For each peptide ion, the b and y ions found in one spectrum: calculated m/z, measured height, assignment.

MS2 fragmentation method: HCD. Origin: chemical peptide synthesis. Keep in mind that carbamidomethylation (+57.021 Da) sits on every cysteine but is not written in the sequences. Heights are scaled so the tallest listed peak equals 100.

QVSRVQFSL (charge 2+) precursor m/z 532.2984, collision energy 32
<peaks>
836.462,100.0 (y7)
219.134,68.8 (y2)
698.394,34.4 (b6)
132.102,34.4 (y1)
570.336,26.9 (b5)
845.463,21.7 (b7)
466.751,18.5 (b8²⁺)
932.495,14.2 (b8)
935.531,13.2 (y8)
228.134,12.8 (b2)
471.267,10.5 (b4)
349.701,8.5 (b6²⁺)
366.202,5.7 (y3)
423.235,4.3 (b7²⁺)
749.430,4.0 (y6)
</peaks>

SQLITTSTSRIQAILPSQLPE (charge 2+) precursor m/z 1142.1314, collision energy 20
<peaks>
670.341,100.0 (y6)
1613.922,95.5 (b15)
1020.078,89.5 (b19²⁺)
783.425,68.7 (y7)
245.113,58.6 (y2)
1500.838,56.7 (b14)
963.536,18.6 (b18²⁺)
358.197,11.8 (y3)
1316.717,10.8 (b12)
329.182,7.8 (b3)
1188.658,7.4 (b11)
807.465,6.5 (b15²⁺)
896.509,6.2 (y8)
1387.754,5.9 (b13)
750.923,5.1 (b14²⁺)
442.266,4.9 (b4)
855.991,4.4 (b16²⁺)
216.098,4.0 (b2)
543.314,3.8 (b5)
1075.574,3.7 (b10)
1841.997,3.7 (y17)
1552.869,3.5 (y14)
1740.949,3.3 (y16)
1639.901,3.2 (y15)
694.381,2.8 (b13²⁺)
1095.604,2.7 (y10)
</peaks>

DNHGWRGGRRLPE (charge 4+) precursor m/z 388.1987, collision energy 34
<peaks>
395.220,100.0 (y10³⁺)
440.906,85.9 (y11³⁺)
245.113,33.3 (y2)
392.725,21.0 (y7²⁺)
478.920,15.3 (y12³⁺)
376.212,11.7 (y9³⁺)
468.245,7.3 (b12³⁺)
592.326,5.5 (y10²⁺)
148.060,4.7 (y1)
230.077,4.4 (b2)
358.197,4.3 (y3)
367.136,2.7 (b3)
314.186,1.6 (y8³⁺)
470.775,1.2 (y8²⁺)
514.298,0.9 (y4)
346.166,0.9 (b9³⁺)
563.815,0.8 (y9²⁺)
184.072,0.7 (b3²⁺)
</peaks>

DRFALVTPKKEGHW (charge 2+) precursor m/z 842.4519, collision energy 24
<peaks>
740.407,100.0 (b13²⁺)
784.938,57.9 (y13²⁺)
881.463,13.2 (y7)
803.441,13.0 (b7)
399.178,12.1 (y3)
702.393,11.4 (b6)
982.510,8.6 (y8)
528.220,7.2 (y4)
1156.684,7.2 (b10)
1285.726,6.4 (b11)
342.156,6.4 (y2)
656.315,5.7 (y5)
1028.589,5.4 (b9)
1342.748,4.3 (b12)
671.878,2.8 (b12²⁺)
272.135,2.0 (b2)
</peaks>

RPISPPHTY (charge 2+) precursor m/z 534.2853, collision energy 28
<peaks>
443.748,100.0 (b8²⁺)
393.224,90.6 (b7²⁺)
785.442,39.8 (b7)
283.129,32.5 (y2)
276.169,22.7 (b5²⁺)
454.277,18.8 (b4)
324.695,14.0 (b6²⁺)
614.293,10.9 (y5)
648.383,8.3 (b6)
182.081,7.0 (y1)
420.188,6.8 (y3)
911.462,6.7 (y8)
367.245,4.9 (b3)
551.330,4.7 (b5)
701.325,2.9 (y6)
</peaks>

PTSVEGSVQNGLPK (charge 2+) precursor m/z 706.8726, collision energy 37
<peaks>
244.166,100.0 (y2)
199.108,42.6 (b2)
147.113,33.4 (y1)
286.140,26.7 (b3)
899.495,24.1 (y9)
1028.537,19.8 (y10)
1214.638,18.4 (y12)
385.208,12.0 (b4)
414.271,11.8 (y4)
656.373,10.3 (y6)
357.250,8.8 (y3)
514.251,7.7 (b5)
757.373,7.5 (b8)
</peaks>